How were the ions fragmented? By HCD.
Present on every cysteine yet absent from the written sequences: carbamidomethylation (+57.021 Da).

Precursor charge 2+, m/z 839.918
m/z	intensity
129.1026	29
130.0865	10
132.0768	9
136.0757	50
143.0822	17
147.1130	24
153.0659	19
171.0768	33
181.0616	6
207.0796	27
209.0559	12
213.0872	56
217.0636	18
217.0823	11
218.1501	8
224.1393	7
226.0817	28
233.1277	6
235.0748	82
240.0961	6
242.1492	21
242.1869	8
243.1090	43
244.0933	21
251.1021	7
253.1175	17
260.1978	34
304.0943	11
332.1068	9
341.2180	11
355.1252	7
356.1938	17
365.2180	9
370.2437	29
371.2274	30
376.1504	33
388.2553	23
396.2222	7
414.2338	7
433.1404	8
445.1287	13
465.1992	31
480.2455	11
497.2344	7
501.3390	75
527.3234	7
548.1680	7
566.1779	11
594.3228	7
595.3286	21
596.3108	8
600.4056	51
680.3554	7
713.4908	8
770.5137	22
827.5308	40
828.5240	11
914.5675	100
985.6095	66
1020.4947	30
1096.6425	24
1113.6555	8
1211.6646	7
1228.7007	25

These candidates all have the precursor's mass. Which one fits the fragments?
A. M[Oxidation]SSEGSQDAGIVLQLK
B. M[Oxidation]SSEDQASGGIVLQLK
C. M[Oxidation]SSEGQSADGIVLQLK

M[Oxidation]SSEDQASGGIVLQLK (B).

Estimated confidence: 99%
Ion assignments:
y1-18	129.10
y1-17	130.09
y1	147.11
b2-64	171.08
a2	207.08
b2-18	217.06
SE internal	217.08
b2	235.07
LQ internal	242.15
y2-18	242.19
DQ internal	244.09
y2	260.20
b3-18	304.09
SED internal	332.11
VLQ internal	341.22
y3-18	370.24
y3-17	371.23
y3	388.26
b4-18	433.14
y4	501.34
b5-18	548.17
b5	566.18
y5	600.41
y6	713.49
y7	770.51
y8	827.53
y9	914.57
y10	985.61
y11-17	1096.64
y11	1113.66
y12-17	1211.66
y12	1228.70